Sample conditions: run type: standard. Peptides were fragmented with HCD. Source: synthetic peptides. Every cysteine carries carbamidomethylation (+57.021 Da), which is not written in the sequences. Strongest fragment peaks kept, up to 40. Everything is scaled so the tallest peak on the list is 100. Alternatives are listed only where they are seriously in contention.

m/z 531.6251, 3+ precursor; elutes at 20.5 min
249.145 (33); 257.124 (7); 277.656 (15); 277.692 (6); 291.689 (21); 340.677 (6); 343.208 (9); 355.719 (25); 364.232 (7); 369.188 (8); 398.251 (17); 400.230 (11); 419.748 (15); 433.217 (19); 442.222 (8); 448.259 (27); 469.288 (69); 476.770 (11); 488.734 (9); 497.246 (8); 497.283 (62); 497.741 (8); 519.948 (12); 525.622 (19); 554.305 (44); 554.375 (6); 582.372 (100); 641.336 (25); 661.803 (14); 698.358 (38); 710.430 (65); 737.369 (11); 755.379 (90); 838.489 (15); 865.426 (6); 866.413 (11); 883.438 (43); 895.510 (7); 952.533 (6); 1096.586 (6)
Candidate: RLQALQQGGSGPGPAR
Conf.: 99%
Monoisotopic mass: 1591.8543 Da
Explained intensity: 95%
Precursor neutral mass: 1591.853 Da
Order not shown by the fragments: R1-Q3, P14-R16
What each peak is: y3 343.21, y4 400.23, y5 497.28, y5^2 249.15, y6 554.31, y6^2 277.66, y7 641.34, y8 698.36, y9 755.38, y10 883.44, y10^2 442.22, b3 398.25, b4 469.29, b5 582.37, b5^2 291.69, b6 710.43, b6^2 355.72, b7 838.49, b7^2 419.75, b8 895.51, b8^2 448.26, b9 952.53, b9^2 476.77, b11 1096.59, y8-H2O^2 340.68, y9-H2O 737.37, y9-H2O^2 369.19, y10-H2O 865.43, y10-NH3 866.41, y10-H2O^2 433.22, y11-H2O^2 497.25, y11-NH3^2 497.74, a5 554.38, prec-H2O^3 525.62, int. QQ 257.12